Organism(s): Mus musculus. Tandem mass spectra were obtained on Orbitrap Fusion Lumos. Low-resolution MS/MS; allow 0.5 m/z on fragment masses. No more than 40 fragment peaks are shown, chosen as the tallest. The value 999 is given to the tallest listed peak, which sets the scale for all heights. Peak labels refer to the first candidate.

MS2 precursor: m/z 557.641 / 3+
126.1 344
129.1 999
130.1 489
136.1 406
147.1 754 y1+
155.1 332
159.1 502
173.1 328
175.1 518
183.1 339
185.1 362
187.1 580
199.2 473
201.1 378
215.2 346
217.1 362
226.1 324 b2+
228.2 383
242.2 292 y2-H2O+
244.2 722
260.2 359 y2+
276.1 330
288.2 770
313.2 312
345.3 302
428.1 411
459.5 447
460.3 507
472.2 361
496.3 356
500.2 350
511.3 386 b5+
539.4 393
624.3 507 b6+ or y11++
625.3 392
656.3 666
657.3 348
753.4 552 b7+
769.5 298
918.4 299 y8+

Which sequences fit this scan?
KPPTSLEPSM[+15.9949]DIVLK [99%]

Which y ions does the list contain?
y1, y2 and y8.

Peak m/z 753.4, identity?
m/z 753.4, ion b7+, the first 7 residues (KPPTSLE), charge 1+.

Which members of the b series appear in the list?
b2, b5 and b7.